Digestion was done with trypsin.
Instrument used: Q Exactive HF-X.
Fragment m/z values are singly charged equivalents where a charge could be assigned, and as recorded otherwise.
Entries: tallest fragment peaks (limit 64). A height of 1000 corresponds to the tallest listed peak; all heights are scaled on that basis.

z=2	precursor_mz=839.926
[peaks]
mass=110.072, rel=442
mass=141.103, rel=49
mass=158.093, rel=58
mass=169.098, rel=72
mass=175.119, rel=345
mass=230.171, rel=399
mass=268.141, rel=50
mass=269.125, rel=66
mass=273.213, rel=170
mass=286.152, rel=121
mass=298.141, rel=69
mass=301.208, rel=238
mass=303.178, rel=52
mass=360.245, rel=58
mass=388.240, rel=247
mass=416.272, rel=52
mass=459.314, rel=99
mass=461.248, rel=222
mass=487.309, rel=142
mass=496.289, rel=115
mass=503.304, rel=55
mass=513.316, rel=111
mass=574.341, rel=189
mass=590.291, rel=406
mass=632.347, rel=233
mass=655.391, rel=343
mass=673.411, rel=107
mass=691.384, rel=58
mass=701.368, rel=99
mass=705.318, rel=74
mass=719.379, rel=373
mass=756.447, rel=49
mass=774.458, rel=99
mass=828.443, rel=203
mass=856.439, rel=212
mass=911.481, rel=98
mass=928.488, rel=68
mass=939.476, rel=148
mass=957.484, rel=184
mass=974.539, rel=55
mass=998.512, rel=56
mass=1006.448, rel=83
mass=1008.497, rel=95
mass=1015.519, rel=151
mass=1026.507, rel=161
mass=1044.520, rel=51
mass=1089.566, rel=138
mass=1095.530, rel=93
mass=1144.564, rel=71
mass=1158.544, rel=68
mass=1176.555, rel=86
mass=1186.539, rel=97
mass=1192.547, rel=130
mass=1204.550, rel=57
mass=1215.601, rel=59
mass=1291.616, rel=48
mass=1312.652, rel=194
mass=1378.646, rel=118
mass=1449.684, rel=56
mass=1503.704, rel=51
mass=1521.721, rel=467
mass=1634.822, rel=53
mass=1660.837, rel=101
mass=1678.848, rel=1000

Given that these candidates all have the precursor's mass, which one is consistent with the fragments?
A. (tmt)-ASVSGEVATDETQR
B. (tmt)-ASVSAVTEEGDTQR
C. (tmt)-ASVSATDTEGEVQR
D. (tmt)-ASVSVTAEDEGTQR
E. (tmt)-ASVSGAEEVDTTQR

The answer is D.

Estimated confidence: 99%
Assigned peaks:
m/z 1678.848: precursor
m/z 590.291: y5
m/z 230.171: whole tag
m/z 175.119: y1
m/z 388.240: b2
m/z 301.208: b1
m/z 461.248: y4
m/z 574.341: b4
m/z 273.213: a1
m/z 487.309: b3
m/z 1089.566: b9
m/z 1192.547: y11
m/z 286.152: y2-NH3
m/z 1378.646: y13
m/z 673.411: b5
m/z 774.458: b6
m/z 459.314: a3
m/z 1006.448: y9
m/z 705.318: y6
m/z 360.245: a2
m/z 158.093: y1-NH3
m/z 974.539: b8
m/z 303.178: y2
m/z 756.447: b6-H2O
m/z 1291.616: y12